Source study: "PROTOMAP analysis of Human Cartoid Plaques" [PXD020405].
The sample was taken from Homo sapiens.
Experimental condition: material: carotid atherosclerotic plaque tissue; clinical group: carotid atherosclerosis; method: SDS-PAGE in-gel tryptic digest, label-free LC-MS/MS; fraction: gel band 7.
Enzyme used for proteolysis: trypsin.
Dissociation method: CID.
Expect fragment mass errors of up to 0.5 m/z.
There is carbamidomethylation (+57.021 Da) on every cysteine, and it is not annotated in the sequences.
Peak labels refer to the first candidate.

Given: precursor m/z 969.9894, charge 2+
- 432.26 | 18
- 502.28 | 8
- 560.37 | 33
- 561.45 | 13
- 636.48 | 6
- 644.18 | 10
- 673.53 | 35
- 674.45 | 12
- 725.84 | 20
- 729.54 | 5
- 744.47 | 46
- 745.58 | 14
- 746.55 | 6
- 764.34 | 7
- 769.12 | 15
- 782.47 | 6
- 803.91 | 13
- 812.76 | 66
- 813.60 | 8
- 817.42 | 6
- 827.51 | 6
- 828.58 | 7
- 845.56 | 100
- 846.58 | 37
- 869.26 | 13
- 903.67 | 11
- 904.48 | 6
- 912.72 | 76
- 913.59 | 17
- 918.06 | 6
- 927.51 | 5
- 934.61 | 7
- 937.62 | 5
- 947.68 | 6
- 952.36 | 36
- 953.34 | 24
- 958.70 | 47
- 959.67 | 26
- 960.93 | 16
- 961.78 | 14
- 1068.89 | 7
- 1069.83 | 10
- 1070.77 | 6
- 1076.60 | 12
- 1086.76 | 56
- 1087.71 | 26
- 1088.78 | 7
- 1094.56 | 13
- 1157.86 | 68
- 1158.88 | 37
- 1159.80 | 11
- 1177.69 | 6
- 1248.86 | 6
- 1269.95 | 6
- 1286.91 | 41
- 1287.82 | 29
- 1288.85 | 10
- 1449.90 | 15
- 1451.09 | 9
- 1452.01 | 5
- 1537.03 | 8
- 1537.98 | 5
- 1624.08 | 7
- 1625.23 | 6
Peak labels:
432.26	y3 +QER
560.37	y4 +K
673.53	y5 +L
744.47	y6 +A
845.56	y7 +T
958.70	y8 +I
1086.76	y9 +Q
1157.86	y10 +A
1286.91	y11 +E
644.18	y11 2+
1449.90	y12 +Y
725.84	y12 2+
1537.03	y13 +S
769.12	y13 2+
1624.08	y14 +S
812.76	y14 2+
869.26	y15 2+ +I
912.72	y16 2+ +S
782.47	b7
1094.56	b10 +AQI
827.51	y7-H2O
828.58	y7-NH3
1068.89	y9-H2O
1069.83	y9-NH3
1269.95	y11-NH3
903.67	y16-H2O 2+
764.34	b7-H2O
1076.60	b10-H2O
1177.69	b11-H2O
1248.86	b12-H2O
960.93	prec-H2O 2+
561.45	y4 isotope
674.45	y5 isotope
745.58	y6 isotope
846.58	y7 isotope
959.67	y8 isotope
1070.77	y9-NH3 isotope
1087.71	y9 isotope
1158.88	y10 isotope
1287.82	y11 isotope
1451.09	y12 isotope
1537.98	y13 isotope
1625.23	y14 isotope
Best candidate: DSISSYEAQITALKQER (prob. 99%)
Elemental formula: C82H135N23O31
Bonds covered: 14 of 16
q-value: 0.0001
Source protein: Rab GTPase-binding effector protein 2 (RABEP2, Q9H5N1)
Order taken from the database: Q15-R17